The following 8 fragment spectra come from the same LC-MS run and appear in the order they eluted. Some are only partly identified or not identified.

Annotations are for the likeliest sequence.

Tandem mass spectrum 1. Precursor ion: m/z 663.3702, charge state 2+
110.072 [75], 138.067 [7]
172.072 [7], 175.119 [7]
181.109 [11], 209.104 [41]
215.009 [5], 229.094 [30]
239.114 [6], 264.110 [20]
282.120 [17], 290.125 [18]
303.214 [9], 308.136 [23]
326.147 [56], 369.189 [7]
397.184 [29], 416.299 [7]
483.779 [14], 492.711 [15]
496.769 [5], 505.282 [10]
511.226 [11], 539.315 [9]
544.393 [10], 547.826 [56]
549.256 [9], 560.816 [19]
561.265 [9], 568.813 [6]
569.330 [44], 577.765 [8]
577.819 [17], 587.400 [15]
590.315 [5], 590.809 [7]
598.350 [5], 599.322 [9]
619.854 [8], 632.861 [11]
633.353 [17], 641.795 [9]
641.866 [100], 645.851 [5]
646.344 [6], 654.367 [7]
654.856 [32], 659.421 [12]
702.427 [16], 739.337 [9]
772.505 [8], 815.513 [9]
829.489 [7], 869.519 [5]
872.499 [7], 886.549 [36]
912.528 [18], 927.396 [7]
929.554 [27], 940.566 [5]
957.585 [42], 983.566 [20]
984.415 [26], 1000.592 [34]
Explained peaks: imm. H (110.072), b3 (326.147), y9^2 (569.330), internal HA (209.104), y8 (1000.592), precursor-NH3^2 (654.856), b4 (397.184), y7 (929.554), b3-H2O (308.136), y8-NH3 (983.566), y9-NH3^2 (560.816), y7-NH3 (912.528), y5 (702.427), y4 (587.400), b5 (511.226), internal HA-CO (181.109), y6 (815.513), y2 (303.214), b7 (739.337), y10^2 (619.854), y3 (416.299), a4 (369.189), precursor-H2O^2 (654.367), internal TH (239.114), b10^2 (590.315)
Hits:
- STHANLDK(carb)IRK	0.90
Modified residues: carbamylation on K8

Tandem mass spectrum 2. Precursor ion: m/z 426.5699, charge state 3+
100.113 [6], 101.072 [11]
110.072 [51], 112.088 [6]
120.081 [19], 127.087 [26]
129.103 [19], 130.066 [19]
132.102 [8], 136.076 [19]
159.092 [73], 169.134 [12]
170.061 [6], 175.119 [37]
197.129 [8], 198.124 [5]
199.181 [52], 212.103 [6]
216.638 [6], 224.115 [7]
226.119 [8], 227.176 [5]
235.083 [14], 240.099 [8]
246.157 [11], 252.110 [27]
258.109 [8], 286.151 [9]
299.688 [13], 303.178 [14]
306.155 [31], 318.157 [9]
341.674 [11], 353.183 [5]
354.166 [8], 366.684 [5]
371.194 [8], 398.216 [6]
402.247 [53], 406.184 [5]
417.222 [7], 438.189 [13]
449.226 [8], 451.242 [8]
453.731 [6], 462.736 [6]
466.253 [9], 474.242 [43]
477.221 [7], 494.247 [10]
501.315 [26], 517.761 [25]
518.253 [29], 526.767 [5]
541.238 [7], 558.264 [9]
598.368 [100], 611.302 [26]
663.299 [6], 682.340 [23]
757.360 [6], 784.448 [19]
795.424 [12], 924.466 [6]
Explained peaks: y5 (598.368), imm. W (159.092), y3 (402.247), imm. H (110.072), y1 (175.119), y4 (501.315), y6 (784.448), y2 (303.178), internal NHW (438.189), y5^2 (299.688), imm. Q (101.072), b4 (494.247), a4 (466.253), y2-NH3 (286.151), b2-NH3 (226.119), b4-NH3 (477.221), b5-NH3 (663.299), imm. R-NH3 (112.088)
Hits:
- AK(carb)NHWPVVQR	0.80
- (carb)-AKNHWPVVQR	0.05

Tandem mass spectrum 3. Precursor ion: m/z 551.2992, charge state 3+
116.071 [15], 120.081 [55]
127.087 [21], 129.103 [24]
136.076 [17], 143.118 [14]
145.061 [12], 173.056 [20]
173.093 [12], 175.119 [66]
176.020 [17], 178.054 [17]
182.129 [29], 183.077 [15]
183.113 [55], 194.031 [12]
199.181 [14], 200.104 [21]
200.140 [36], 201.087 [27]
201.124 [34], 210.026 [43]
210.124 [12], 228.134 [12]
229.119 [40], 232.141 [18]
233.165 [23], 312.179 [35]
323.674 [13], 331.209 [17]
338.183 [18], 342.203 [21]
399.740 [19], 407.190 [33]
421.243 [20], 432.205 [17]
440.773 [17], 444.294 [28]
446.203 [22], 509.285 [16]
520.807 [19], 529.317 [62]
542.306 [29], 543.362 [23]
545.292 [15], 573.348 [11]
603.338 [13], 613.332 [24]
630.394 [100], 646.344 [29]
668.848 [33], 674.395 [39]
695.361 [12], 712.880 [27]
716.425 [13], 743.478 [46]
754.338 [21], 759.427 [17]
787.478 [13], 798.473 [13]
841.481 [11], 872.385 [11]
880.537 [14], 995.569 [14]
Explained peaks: y6 (630.394), y1 (175.119), y7 (743.478), a2 (200.140), y12-NH3^2 (668.848), y4 (444.294), y13^2 (712.880), y11^2 (613.332), y5 (543.362), b8-H2O^2 (446.203), b7-H2O (754.338), y2 (232.141), internal HLS (338.183), y8^2 (440.773), y3 (331.209), precursor-H2O^3 (545.292), y8 (880.537), y9 (995.569), b2 (228.134), b2-H2O (210.124)
Hits:
- QVAQTEN(deam)HLSVLVGR	0.98
Modified residues: deamidation on N7

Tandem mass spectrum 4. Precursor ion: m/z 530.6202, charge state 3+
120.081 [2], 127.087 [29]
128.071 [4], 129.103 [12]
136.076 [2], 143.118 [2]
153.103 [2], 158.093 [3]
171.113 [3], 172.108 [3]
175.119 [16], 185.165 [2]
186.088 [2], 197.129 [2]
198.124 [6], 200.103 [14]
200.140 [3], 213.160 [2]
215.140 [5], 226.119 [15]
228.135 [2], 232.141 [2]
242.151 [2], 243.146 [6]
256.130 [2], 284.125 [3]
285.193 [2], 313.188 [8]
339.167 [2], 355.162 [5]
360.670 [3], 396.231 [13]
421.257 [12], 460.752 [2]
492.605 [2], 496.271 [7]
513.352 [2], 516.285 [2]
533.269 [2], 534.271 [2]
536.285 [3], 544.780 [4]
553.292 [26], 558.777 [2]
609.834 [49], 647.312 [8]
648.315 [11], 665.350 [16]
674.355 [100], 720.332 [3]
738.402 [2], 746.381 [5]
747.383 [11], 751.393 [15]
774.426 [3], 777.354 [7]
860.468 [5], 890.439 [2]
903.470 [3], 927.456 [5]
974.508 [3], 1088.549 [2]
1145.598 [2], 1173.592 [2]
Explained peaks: y11^2 (674.355), y10^2 (609.834), y9^2 (553.292), y11-H2O^2 (665.350), y1 (175.119), b2-NH3 (226.119), y12-NH3^2 (751.393), y6^2 (396.231), y3 (421.257), y8^2 (496.271), b2 (243.146), b3-NH3 (355.162), y9-NH3^2 (544.780), y6-NH3 (774.426), internal LN-CO (200.140), y7-NH3 (903.470), y4 (536.285), y8-NH3 (974.508), y1-NH3 (158.093), y7^2 (460.752), y9-NH3 (1088.549), imm. F (120.081), internal LN (228.135), internal NA (186.088)
Hits:
- AK(carb)ELNAEVRDFVR	0.60
- (carb)-AKELNAEVRDFVR	0.25

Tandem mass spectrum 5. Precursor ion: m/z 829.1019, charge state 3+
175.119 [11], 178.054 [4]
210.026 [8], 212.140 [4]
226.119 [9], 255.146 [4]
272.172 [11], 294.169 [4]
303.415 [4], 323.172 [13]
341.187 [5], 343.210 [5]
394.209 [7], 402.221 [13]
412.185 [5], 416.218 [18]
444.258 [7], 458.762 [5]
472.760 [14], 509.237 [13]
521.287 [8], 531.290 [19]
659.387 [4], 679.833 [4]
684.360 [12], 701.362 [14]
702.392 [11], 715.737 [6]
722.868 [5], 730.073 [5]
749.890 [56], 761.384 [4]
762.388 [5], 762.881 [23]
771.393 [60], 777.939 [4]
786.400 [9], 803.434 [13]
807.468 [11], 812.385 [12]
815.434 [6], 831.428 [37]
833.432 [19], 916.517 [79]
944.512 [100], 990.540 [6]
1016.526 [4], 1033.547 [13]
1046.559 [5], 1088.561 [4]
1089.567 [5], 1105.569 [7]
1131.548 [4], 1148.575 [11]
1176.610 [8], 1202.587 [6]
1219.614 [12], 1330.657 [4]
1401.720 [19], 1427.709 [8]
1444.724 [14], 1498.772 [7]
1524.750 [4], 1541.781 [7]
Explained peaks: b8 (944.512), a8 (916.517), y14^2 (771.393), b7 (831.428), y14-NH3^2 (762.881), y5 (531.290), y7 (833.432), b7^2 (416.218), y13 (1444.724), b8^2 (472.760), y9 (1033.547), internal PPQAD (509.237), a7 (803.434), internal PPQ (323.172), b6 (684.360), y11 (1219.614), y6 (702.392), y1 (175.119), y2 (272.172), y10 (1148.575), internal PQ (226.119), y13-NH3 (1427.709), b9^2 (521.287), y14 (1541.781), y4 (444.258), internal PPQA (394.209), y11-NH3 (1202.587), y3 (343.210), y14-H2O^2 (762.388), y13^2 (722.868), internal PQAD (412.185), b14-H2O^2 (761.384), y14-NH3 (1524.750), y12-NH3 (1330.657), y2-NH3 (255.146), y9-NH3 (1016.526), y10-NH3 (1131.548), b2 (294.169)
Hits:
- HRGYLGFLPPQADSLMK(carb)STAPR	0.85
- something else	0.15
Modified residues: carbamylation on K17

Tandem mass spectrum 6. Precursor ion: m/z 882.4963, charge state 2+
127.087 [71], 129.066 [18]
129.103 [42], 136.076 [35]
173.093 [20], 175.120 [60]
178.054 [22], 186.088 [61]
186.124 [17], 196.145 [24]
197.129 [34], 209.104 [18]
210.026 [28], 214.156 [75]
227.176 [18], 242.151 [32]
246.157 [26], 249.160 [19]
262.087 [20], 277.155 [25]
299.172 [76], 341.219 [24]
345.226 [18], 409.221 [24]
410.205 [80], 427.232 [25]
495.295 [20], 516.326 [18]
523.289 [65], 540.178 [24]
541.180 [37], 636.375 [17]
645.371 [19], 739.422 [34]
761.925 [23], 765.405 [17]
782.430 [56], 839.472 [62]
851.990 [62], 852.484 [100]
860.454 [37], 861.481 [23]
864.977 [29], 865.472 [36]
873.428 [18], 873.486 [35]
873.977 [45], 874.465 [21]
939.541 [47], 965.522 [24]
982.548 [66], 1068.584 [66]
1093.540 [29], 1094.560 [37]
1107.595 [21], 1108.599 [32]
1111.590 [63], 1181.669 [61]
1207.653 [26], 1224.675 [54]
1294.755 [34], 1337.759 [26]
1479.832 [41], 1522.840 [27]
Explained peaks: b4-NH3 (410.205), b3 (299.172), a2 (214.156), b5-NH3 (523.289), y9 (1111.590), internal GQ (186.088), y1 (175.120), y10 (1224.675), precursor-NH3^2 (873.977), y9-NH3 (1094.560), precursor-H2O^2 (873.486), b2 (242.151), y13 (1522.840), y11 (1337.759), y10-NH3 (1207.653), y2 (246.157), b4 (427.232), b4-H2O (409.221), y13^2 (761.925), y5 (645.371), internal LL (227.176), y3 (345.226), y4 (516.326), b6-NH3 (636.375)
Hits:
- QIGQLLESIHEK(carb)VAR	0.90
Modified residues: carbamylation on K12

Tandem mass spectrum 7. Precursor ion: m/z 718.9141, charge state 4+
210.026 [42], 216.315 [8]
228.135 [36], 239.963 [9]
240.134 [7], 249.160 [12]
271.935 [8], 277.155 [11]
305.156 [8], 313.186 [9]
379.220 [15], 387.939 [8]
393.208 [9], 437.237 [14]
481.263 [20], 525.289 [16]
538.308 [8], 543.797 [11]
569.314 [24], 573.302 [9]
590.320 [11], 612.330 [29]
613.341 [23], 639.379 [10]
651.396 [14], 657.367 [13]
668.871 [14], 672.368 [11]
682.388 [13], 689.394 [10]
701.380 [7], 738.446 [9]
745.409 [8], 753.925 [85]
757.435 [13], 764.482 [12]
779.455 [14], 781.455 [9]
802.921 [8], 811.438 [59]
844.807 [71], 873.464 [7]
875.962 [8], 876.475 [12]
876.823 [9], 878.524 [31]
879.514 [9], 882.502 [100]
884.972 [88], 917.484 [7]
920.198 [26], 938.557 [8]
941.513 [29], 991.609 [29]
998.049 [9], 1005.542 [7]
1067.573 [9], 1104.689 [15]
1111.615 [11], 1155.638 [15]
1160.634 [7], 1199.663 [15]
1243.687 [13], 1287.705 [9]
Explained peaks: y23^3 (882.502), y15^2 (884.972), y13^2 (753.925), y22^3 (844.807), y14^2 (811.438), b2 (228.135), b8 (878.524), y16^2 (941.513), b9 (991.609), y10^2 (612.330), y24^3 (920.198), b10 (1104.689), y6^2 (379.220), y11^2 (668.871), b7 (779.455), b6 (651.396), y6 (757.435), y15^3 (590.320), y19^2 (1111.615), y9^2 (543.797), y17^2 (998.049), y14-NH3^2 (802.921), y13-NH3^2 (745.409), y15-H2O^2 (875.962)
Hits:
- (carb)-AILGRPQVLIFDGLIHSLEPSLRER	0.75
- something else	0.25

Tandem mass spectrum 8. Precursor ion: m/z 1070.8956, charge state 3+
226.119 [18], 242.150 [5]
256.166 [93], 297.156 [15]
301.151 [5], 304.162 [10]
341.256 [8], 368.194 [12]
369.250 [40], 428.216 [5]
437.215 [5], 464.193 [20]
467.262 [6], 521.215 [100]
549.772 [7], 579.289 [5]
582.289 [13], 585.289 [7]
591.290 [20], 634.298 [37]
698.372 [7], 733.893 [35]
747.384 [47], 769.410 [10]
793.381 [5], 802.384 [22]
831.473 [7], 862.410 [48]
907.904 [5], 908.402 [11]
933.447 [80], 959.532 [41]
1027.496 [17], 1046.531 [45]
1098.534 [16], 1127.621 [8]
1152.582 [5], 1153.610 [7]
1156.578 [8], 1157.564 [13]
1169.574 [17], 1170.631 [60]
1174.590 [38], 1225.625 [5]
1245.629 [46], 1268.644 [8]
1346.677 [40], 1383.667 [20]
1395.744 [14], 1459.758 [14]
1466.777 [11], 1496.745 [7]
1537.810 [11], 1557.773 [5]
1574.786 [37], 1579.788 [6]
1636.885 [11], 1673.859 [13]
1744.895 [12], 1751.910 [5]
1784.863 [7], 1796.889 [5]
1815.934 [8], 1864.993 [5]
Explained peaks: y4 (521.215), b2 (256.166), y8 (933.447), b10 (1170.631), y7 (862.410), y6 (747.384), y11 (1245.629), y9 (1046.531), b8 (959.532), y12 (1346.677), b3 (369.250), y10 (1174.590), y14 (1574.786), y5 (634.298), b13^2 (733.893), internal PVHEQ (591.290), y3 (464.193), internal QP (226.119), internal PQA (297.156), y13 (1459.758), b12 (1395.744), internal PQAAVD (582.289), y15 (1673.859), y10-NH3 (1157.564), internal PQAA (368.194), y16 (1744.895), b14 (1537.810), b13 (1466.777), b15 (1636.885), b14^2 (769.410), y2 (304.162), y10-H2O (1156.578), a3 (341.256), y17 (1815.934), b7 (831.473), b10-NH3 (1153.610), b12^2 (698.372), internal PQAAV (467.262), b17 (1864.993), internal TAQ (301.151), internal QPNP (437.215), y14-NH3 (1557.773), y10-NH3^2 (579.289), b16 (1751.910), internal QLAD (428.216), internal QL (242.150)
Hits:
- (carb)-VLIPVHEQPNPQAAVDLTAQLADLLGC(cam)ER	0.65
- something else	0.35

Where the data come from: The material is from Candidatus Nitrospira inopinata. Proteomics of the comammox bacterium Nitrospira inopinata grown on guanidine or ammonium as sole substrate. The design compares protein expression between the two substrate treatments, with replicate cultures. Cleaved with trypsin. Note that the data were acquired on Q Exactive HF with HCD fragmentation.